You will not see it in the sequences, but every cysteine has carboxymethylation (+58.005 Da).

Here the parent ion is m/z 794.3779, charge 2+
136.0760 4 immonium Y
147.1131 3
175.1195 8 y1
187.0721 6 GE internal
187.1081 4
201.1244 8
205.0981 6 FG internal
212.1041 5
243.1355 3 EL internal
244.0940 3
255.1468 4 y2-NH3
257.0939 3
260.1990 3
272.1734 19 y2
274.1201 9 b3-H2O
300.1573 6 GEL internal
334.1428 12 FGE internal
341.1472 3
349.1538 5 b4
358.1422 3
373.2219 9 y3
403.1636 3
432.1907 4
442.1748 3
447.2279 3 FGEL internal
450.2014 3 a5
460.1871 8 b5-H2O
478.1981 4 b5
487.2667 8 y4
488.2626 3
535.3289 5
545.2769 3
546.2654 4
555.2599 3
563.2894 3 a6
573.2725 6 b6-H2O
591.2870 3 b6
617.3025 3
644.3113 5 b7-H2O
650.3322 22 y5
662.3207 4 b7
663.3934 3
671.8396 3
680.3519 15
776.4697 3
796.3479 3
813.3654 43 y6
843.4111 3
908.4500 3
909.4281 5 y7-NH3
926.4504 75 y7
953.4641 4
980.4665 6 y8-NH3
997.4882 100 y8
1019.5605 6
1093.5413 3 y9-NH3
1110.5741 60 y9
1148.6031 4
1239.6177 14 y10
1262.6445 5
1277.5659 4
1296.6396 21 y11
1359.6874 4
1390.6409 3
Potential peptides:
1) GSFGELALM(diox)YNTPR, probable, 90%
Modifications: dioxidation on M9 | Error: +0.9 ppm | Matched intensity: 79% | Precursor neutral mass: 1586.741 Da

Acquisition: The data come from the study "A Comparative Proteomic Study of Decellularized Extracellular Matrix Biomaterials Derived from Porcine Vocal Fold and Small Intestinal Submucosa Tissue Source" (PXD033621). The analysed material came from Sus scrofa. The proteins had been digested by trypsin. MS/MS acquired on Orbitrap Fusion.